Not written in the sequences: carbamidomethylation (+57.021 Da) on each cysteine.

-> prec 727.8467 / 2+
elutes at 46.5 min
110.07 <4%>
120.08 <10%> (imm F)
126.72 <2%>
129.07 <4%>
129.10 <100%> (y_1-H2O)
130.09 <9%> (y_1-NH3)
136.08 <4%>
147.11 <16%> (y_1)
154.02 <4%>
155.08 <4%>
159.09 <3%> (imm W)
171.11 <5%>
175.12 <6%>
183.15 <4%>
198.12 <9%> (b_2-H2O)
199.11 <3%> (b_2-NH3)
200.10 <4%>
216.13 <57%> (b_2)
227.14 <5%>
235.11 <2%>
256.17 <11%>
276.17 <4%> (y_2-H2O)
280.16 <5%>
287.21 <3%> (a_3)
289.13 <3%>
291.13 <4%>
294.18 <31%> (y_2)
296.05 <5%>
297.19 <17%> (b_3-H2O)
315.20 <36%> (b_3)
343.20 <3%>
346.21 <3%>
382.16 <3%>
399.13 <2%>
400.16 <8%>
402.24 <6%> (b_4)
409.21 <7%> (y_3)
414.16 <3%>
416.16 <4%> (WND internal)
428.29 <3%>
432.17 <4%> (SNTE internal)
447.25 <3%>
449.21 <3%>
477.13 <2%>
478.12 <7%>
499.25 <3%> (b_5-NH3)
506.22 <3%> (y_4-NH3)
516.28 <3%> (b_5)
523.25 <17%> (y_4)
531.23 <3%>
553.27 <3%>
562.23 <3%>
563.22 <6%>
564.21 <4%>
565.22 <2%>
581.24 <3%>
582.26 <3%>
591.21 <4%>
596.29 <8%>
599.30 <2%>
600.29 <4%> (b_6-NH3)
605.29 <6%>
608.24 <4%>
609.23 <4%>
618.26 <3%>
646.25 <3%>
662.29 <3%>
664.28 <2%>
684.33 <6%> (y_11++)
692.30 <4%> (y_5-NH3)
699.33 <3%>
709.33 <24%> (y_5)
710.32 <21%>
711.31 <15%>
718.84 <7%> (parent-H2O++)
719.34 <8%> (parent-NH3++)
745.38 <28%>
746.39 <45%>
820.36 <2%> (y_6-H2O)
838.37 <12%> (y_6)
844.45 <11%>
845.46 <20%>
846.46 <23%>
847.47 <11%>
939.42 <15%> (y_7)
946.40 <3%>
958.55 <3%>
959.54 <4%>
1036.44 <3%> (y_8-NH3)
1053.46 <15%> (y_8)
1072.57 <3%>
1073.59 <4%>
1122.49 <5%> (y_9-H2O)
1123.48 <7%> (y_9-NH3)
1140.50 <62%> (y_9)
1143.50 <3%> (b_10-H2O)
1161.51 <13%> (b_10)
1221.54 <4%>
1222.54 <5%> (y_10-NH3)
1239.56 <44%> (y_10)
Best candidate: SKVSNTEWNDFK
Estimated confidence: 99%
Close rivals: nothing close
Chemical formula: C64H95N17O22
Theoretical neutral mass: 1453.6838 Da
Error: -3.4 ppm
Share of listed intensity explained: 61%
Order taken from the database: none

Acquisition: Sample: Segatella baroniae B14. The sample: strain: B14; material: cells; medium: M2-B. Protease for the digest: trypsin. Spectra from Q Exactive HF, fragmentation method HCD.